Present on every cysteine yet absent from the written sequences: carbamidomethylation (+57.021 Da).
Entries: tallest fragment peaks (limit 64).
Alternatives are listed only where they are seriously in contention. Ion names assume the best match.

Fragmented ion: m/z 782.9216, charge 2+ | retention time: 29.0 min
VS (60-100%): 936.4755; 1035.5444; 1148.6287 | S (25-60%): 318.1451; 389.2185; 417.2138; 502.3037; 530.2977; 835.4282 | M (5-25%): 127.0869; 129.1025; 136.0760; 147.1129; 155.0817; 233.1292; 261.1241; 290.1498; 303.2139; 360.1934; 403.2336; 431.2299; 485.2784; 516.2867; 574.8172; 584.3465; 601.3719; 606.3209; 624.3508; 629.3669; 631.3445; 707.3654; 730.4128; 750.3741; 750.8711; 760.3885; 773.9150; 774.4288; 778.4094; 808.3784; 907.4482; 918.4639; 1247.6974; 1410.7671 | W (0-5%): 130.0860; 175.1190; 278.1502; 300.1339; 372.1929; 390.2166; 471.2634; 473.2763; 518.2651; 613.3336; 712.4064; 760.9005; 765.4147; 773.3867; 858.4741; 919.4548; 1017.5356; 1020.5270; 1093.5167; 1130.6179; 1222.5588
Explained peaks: 147.1129 y1 | 303.2139 y2 | 606.3209 y5 | 707.3654 y6 | 778.4094 y7 | 835.4282 y8 | 936.4755 y9 | 1035.5444 y10 | 1148.6287 y11 | 574.8172 y11(2+) | 1247.6974 y12 | 624.3508 y12(2+) | 1410.7671 y13 | 155.0817 b2 | 318.1451 b3 | 417.2138 b4 | 530.2977 b5 | 629.3669 b6 | 730.4128 b7 | 858.4741 b9 | 129.1025 y1-H2O | 130.0860 y1-NH3 | 760.3885 y7-H2O | 918.4639 y9-H2O | 919.4548 y9-NH3 | 1017.5356 y10-H2O | 1130.6179 y11-H2O | 300.1339 b3-H2O | 712.4064 b7-H2O | 127.0869 a2 | 290.1498 a3 | 389.2185 a4 | 502.3037 a5 | 601.3719 a6 | 773.9150 prec-H2O(2+) | 233.1292 internal PY-CO | 261.1241 internal PY | 360.1934 internal PYV | 473.2763 internal PYVL | 136.0760 imm Y
Suggested sequence: GPYVLVTGATSTDRK (0.99)
PTMs: none
Molecular formula: C68H113N19O23
Calculated mass: 1563.8257 Da
Precursor error: +1.9 ppm
Share of listed intensity explained: 86%
Bond coverage: 11 of 14
Order taken from the database: G1-P2, S11-D13

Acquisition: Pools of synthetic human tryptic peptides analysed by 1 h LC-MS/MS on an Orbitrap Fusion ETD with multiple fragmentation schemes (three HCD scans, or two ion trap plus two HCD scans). Experimental condition: run type: standard. The method of fragmentation was HCD. These are synthetic peptides, not a digest.